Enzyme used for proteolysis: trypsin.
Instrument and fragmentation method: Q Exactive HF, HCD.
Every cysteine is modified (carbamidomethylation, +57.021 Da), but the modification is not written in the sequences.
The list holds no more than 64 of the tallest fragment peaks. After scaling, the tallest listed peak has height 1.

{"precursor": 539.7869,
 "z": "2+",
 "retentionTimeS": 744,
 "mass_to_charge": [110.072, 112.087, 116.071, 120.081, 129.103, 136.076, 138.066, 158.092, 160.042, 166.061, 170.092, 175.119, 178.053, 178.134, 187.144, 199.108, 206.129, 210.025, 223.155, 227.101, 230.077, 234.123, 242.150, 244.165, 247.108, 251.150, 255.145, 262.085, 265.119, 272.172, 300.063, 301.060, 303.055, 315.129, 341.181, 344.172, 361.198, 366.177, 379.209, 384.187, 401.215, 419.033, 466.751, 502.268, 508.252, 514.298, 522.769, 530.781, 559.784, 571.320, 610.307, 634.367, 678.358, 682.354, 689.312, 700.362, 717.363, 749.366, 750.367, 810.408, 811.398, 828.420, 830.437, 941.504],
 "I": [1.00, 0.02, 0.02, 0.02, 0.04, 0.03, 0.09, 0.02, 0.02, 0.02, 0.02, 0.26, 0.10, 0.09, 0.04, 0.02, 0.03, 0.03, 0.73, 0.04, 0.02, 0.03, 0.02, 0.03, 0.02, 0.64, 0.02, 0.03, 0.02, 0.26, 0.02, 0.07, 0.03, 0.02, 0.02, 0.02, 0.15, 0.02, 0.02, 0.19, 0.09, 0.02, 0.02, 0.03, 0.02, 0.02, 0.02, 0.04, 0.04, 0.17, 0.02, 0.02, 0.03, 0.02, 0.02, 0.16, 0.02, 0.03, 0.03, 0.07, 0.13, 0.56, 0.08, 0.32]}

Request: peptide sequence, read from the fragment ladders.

Precursor m/z = 539.7869, charge = 2+, neutral mass = 1077.559 Da.

The y ions, taken from the C-terminus, build up from water plus a proton (19.018):
y1 175.119: +156.101 = R
y3 401.215: +226.096 = a gap consistent with E + P
y4 514.298: +113.083 = L/I
y5 571.320: +57.022 = G
y6 700.362: +129.042 = E
y7 828.420: +128.058 = Q
y8 941.504: +113.084 = L/I
From the end of the y ladder to the whole peptide (MH+): 137.06 = H

b series, N-terminal end first, starting from the mass of a proton (1.007):
b2 251.150: +250.143 = a gap consistent with H + L/I
b3 379.209: +128.059 = Q
b4 508.252: +129.043 = E
b6 678.358: +170.106 = a gap consistent with A + V, or G + L/I
From the last b ion to the whole peptide (MH+ - H2O): 382.20 = a stretch that the mass alone does not identify

Combined: HLQEGL<gap 226.096>R. These steps give only the mass of each gap. L = Leu or Ile.

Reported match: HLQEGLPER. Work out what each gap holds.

PE weighs 226.095, for the gap of 226.096.
Its calculated mass is 1077.557 Da, and the precursor gives 1077.559.

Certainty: 99%
Fragment assignments: {"110.072": "H immonium", "223.155": "a2", "251.150": "b2", "828.420": "y7", "941.504": "y8", "175.119": "y1", "384.187": "y3-NH3", "571.320": "y5", "700.362": "y6", "361.198": "b3-H2O", "811.398": "y7-NH3", "401.215": "y3", "810.408": "y7-H2O", "530.781": "prec-H2O++", "227.101": "internal PE", "678.358": "b6", "112.087": "R-NH3 immonium", "158.092": "y1-NH3", "242.150": "internal LQ", "315.129": "internal QEG", "199.108": "internal PE-CO", "514.298": "y4", "379.209": "b3", "508.252": "b4", "682.354": "y6-H2O"}